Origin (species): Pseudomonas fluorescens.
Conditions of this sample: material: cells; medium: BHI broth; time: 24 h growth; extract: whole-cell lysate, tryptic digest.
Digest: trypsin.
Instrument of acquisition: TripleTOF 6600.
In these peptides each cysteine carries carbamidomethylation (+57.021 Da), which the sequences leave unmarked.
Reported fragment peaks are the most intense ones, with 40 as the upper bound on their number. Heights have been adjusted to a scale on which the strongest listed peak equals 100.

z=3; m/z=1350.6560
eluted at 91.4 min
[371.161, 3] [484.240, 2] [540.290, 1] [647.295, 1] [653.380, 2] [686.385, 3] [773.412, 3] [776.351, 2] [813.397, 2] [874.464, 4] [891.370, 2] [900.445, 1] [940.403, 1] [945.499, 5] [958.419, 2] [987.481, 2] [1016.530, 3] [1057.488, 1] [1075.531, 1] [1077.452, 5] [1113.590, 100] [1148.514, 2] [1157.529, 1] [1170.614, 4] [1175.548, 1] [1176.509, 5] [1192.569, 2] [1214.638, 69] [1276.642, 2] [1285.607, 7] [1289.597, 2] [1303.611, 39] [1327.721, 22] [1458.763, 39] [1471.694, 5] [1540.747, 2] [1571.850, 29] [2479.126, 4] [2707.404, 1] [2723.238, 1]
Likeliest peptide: FVVGHLCSSSTQPASDIYEDEGVIMITPAATSPEITAR
Confidence: 0.90
Modified residues: only the fixed ones
Molecular formula: C175H277N45O61S2
Explained intensity: 91%
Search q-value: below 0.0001
Marked peaks: {"484.240": "int. PASDI", "540.290": "b5", "653.380": "b6", "686.385": "y6", "773.412": "y7", "813.397": "b7", "874.464": "y8", "900.445": "b8", "945.499": "y9", "987.481": "b9", "1016.530": "y10", "1113.590": "y11", "1157.529": "b11-18", "1175.548": "b11", "1214.638": "y12", "1285.607": "b12-18", "1303.611": "b12", "1327.721": "y13", "1458.763": "y14", "1471.694": "b14", "1540.747": "b15-18", "1571.850": "y15", "2479.126": "b23", "2723.238": "b25"}